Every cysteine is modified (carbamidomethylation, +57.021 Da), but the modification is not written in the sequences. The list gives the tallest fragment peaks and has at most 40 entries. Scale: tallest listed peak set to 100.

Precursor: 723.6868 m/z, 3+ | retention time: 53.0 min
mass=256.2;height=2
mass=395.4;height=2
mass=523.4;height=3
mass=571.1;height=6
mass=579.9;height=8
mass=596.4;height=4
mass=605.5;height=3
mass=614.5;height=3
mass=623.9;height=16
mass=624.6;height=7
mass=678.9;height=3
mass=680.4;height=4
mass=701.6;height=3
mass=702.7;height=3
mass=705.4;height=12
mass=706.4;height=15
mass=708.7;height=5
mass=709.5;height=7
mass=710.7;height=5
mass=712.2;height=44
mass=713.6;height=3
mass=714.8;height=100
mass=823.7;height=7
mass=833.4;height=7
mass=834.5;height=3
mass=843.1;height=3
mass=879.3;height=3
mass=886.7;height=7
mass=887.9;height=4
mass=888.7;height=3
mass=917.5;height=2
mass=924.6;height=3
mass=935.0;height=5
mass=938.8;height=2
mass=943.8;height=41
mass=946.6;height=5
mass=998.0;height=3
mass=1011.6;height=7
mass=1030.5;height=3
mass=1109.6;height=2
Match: TSSNHFENIQSTNWQTLR(+6) (high, 90%)
Theoretical neutral mass: 2168.0342 Da | Precursor mass error: +2.0 ppm | Cleavages seen: 7 of 17 | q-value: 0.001 | Taxon: Saccharomyces cerevisiae | Neutral mass: 2168.039 Da | Residues the ladder does not order: T1-N8, T12-N13, T16-R18
Annotation: 395.4 (y3), 523.4 (y4), 709.5 (y5), 924.6 (y7), 1011.6 (y8), 917.5 (b8), 1030.5 (b9), 579.9 (b10++)

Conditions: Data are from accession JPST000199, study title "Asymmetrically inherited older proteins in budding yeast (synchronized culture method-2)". Taxon: Saccharomyces cerevisiae. The sample: run type: fraction series; material: daughter cells; time: one synchronized cell cycle from virgin G1 cells; fraction: 14. Enzymatic digestion was performed using trypsin. The mass spectrometer was LTQ Orbitrap. Fragments were measured at unit resolution, so match them within 0.5 m/z.